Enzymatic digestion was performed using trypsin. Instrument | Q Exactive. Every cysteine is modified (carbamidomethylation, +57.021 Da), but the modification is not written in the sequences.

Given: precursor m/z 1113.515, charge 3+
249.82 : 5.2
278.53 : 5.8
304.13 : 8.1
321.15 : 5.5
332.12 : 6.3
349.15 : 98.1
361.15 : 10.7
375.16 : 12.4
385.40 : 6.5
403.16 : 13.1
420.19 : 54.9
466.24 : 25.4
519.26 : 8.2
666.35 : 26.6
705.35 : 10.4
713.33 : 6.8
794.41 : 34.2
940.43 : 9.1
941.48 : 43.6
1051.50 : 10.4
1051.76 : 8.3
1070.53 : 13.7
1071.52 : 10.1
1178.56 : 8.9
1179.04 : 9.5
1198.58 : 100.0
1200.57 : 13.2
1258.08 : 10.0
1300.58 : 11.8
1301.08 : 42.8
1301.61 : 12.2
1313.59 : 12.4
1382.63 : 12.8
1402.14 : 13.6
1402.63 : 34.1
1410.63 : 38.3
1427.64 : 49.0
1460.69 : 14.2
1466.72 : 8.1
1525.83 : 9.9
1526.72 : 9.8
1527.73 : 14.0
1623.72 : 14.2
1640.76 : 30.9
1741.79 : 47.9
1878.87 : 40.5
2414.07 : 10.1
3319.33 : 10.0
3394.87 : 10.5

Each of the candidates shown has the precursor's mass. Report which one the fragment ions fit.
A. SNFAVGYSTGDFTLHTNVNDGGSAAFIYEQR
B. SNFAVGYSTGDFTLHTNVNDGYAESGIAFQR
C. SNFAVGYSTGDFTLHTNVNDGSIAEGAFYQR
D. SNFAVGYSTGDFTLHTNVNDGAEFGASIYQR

Candidate D. Matches among the b and y ions: 12 for A, 12 for B, 13 for C and 17 for D.

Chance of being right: 0.99
Marked peaks: y3 +YQR = 466.24, y5 +SI = 666.35, y7 +GA = 794.41, y8 +F = 941.48, y9 +E = 1070.53, y11 +GA = 1198.58, y12 +D = 1313.59, y13 +N = 1427.64, y14 +V = 1526.72, y15 +N = 1640.76, y16 +T = 1741.79, y17 +H = 1878.87, y24++ = 1300.58, y26++ +GY = 1410.63, b3 +SNF = 349.15, b4 +A = 420.19, b5 +V = 519.26, b14 = 1460.69, y15-NH3 = 1623.72, y26-NH3++ = 1402.14, b3-NH3 = 332.12, b4-NH3 = 403.16, a3 = 321.15, y26-NH3++ 13C = 1402.63, y14 13C = 1527.73